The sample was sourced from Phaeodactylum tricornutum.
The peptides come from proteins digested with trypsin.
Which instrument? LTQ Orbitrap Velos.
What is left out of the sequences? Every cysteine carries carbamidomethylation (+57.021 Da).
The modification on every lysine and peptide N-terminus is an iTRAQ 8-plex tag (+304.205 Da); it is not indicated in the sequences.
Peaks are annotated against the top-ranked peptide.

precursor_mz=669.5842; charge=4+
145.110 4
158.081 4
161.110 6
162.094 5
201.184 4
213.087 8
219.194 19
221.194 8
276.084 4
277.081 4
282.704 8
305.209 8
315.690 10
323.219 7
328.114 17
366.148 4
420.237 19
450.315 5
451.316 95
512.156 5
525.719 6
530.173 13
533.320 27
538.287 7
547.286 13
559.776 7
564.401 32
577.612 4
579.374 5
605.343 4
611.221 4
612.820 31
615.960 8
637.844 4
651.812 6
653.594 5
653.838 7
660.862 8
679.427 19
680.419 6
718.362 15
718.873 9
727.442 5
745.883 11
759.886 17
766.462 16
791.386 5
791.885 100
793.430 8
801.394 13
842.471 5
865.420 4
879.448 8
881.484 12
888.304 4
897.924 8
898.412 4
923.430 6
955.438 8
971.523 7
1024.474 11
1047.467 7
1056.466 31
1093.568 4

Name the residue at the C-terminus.
K, that is, lysine.

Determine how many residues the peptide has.
Length: 18 residues.

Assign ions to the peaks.
y1 (451.316), y2 (564.401), y2^2 (282.704), y3 (679.427), y4 (766.462), y5 (881.484), y7 (1093.568), y7^2 (547.286), b1 (420.237), b2 (533.320), b4 (793.430), b7^2 (612.820), b10^2 (718.362), b11^2 (791.885), b13^2 (897.924), b14^2 (955.438), b16^2 (1056.466), b16-H2O^2 (1047.467), int PD (213.087), int PDD (328.114), int PDDSD (530.173), intact tag (305.209)

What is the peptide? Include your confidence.
#1 DLPYM[Oxidation]QRPGGM[Oxidation]PDDSDLK (confidence 99%)

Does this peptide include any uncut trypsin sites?
Missed cleavages: none.

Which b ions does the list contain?
b1, b2, b4, b7, b10, b11, b13, b14 and b16.

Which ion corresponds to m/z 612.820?
m/z 612.820 is labelled b7^2, which refers to the first 7 residues (DLPYMQR), charge 2+.